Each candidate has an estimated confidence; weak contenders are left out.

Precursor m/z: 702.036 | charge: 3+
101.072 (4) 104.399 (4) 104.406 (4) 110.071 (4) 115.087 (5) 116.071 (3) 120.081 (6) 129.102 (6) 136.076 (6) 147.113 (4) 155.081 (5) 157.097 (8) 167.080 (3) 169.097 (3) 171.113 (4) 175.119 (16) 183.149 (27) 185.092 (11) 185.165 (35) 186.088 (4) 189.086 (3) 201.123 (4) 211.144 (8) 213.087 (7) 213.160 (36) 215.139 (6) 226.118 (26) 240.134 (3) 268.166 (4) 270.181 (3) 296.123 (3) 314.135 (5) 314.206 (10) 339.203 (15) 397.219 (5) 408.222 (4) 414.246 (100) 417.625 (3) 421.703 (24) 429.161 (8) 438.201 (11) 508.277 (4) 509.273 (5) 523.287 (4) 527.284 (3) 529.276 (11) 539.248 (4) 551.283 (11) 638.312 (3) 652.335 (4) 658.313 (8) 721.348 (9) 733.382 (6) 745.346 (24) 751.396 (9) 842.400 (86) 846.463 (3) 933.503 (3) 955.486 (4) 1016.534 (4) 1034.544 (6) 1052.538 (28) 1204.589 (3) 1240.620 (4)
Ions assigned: 175.12 [y1 +R] | 414.25 [y4 +PAA] | 529.28 [y5 +D] | 658.31 [y6 +E] | 745.35 [y7 +S] | 842.40 [y8 +P] | 421.70 [y8 2+] | 955.49 [y9 +L] | 1052.54 [y10 +P] | 1240.62 [y12 +ST] | 213.16 [b2 +VL] | 314.21 [b3 +T] | 751.40 [b7] | 397.22 [y4-NH3] | 508.28 [b5-H2O] | 733.38 [b7-H2O] | 846.46 [b8-H2O] | 933.50 [b9-H2O] | 1034.54 [b10-H2O] | 185.17 [a2] | 157.10 [int PS-CO] | 167.08 [int PS-H2O] | 169.10 [int PA] | 183.15 [int PL-CO] | 185.09 [int PS] | 189.09 [int ST] | 201.12 [int LS] | 211.14 [int PL] | 213.09 [int PD] | 215.14 [int LT] | 226.12 [int PQ] | 240.13 [int PAA] | 296.12 [int TPD-H2O] | 314.14 [int TPD] | 339.20 [int PQL] | 429.16 [int PSED] | 438.20 [int PDPQ] | 527.28 [int PQLST] | 551.28 [int PDPQL] | 638.31 [int PDPQLS] | 101.07 [imm Q]
Leading candidate: VLTPDPQLSTPLPSEDPAAR, probability 99%
Molecular formula: C92H150N24O32
Theoretical neutral mass: 2103.0848 Da
Share of listed intensity explained: 86%
Backbone bonds with an ion: 12 of 19
From protein: N-acetyltransferase YedL (L490_2797, A0ABR4RJM3)

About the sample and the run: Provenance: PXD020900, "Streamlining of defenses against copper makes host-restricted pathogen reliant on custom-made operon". Sampled organism(s): Bordetella bronchiseptica. The sample: material: cells; medium: Stainer-Scholte medium. The proteins had been digested by trypsin. The mass spectrometer was Q Exactive.